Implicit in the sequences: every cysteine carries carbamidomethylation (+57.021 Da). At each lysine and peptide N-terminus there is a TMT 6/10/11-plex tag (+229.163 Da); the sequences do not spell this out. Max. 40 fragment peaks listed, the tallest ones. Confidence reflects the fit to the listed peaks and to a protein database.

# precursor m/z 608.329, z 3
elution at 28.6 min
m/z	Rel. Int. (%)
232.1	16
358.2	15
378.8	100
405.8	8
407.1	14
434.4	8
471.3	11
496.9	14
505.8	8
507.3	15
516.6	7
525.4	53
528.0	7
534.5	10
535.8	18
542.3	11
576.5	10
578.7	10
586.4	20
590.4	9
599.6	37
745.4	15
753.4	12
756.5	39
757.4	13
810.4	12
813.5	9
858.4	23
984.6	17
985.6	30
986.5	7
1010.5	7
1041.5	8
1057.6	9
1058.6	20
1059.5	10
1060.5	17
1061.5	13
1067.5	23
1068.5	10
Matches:
1. GPSGPQGP[Oxidation]SGP[Oxidation]P[Oxidation]GPK 0.45
2. GPSGPQGP[Oxidation]SGPP[Oxidation]GP[Oxidation]K 0.25
Precursor neutral mass: 1821.965 Da
Peak annotations for the leading candidate: 358.2: y1-18; 378.8: y5^2; 405.8: b7^2; 407.1: y6^2; 471.3: b3; 496.9: b9-18^2; 505.8: b9^2; 507.3: y8^2; 525.4: b10-18^2; 534.5: b10^2; 535.8: y9^2; 599.6: y10^2; 753.4: b6; 756.5: y5; 757.4: y5 isotope; 810.4: b7; 813.5: y6; 1010.5: b9; 1067.5: b10; 1068.5: b10 isotope

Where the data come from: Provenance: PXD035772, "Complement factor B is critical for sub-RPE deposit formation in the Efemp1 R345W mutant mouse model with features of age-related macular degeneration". Sample organism: Mus musculus. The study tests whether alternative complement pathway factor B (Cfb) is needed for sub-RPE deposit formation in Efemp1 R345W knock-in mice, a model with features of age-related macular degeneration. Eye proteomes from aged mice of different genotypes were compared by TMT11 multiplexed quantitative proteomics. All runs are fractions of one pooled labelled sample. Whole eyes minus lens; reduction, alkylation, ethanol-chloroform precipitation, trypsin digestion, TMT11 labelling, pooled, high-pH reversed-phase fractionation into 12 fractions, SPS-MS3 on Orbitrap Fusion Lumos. Proteins were subjected to digestion with trypsin. MS instrument: Orbitrap Fusion Lumos | fragmentation: CID. Fragment m/z values are accurate only to about 0.5.